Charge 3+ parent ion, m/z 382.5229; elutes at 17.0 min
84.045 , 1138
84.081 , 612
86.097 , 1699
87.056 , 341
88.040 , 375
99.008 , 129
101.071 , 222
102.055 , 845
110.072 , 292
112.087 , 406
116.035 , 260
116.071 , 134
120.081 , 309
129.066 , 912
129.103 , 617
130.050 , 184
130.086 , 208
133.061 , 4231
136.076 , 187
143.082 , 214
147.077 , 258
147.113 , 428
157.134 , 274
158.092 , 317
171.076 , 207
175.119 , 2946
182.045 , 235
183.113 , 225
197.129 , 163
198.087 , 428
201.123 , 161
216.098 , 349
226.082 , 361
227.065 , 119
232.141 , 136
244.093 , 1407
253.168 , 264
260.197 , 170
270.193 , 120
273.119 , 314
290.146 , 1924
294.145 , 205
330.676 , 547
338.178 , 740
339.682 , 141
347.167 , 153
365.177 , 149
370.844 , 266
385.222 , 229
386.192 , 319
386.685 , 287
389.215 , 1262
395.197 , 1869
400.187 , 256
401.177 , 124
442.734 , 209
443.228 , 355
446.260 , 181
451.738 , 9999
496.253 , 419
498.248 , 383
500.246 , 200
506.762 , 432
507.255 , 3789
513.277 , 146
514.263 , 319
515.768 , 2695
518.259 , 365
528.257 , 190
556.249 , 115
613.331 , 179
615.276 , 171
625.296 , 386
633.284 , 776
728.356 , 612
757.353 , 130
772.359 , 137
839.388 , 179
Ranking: {"N(deam)QLRDEVDR": "90%"}
Mods: deamidation on N1 | Molecular formula: C45H76N16O19 | Monoisotopic mass: 1144.5473 Da | Intensity explained: 70% | Backbone bonds with an ion: 8 of 8 | Protein's organism: Photorhabdus laumondii | Residues whose order the peaks leave open: none
Fragment matches:
| m/z | ion |
|---|---|
| 451.738 | y7++ |
| 507.255 | y8-NH3++ |
| 175.119 | y1 |
| 515.768 | y8++ |
| 290.146 | y2 |
| 395.197 | y6++ |
| 86.097 | imm L/I |
| 244.093 | b2 |
| 389.215 | y3 |
| 84.045 | imm E-H2O |
| 102.055 | imm E |
| 633.284 | y5 |
| 506.762 | y8-H2O++ |
| 496.253 | b4-NH3 |
| 112.087 | imm R-NH3 |
| 88.040 | a1 |
| 518.259 | y4 |
| 226.082 | b2-H2O |
| 443.228 | y7-NH3++ |
| 216.098 | a2 |
| 514.263 | int(LRDE) |
| 386.192 | y6-H2O++ |
| 158.092 | y1-NH3 |
| 273.119 | y2-NH3 |
| 386.685 | y6-NH3++ |
| 385.222 | int(LRD) |
| 101.071 | imm Q |
| 442.734 | y7-H2O++ |
| 500.246 | y4-H2O |
| 839.388 | b7-NH3 |
| 615.276 | y5-H2O |
| 513.277 | b4 |
| 772.359 | y6-NH3 |
| 757.353 | b6 |
| 401.177 | int(RDE) |
| 270.193 | int(LR) |
| 227.065 | b2-NH3 |

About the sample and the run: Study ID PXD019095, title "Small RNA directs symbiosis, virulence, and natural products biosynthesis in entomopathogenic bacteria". Sample source (organism): Photorhabdus laumondii. Peptides were produced with trypsin as the protease. Instrument used: Q Exactive.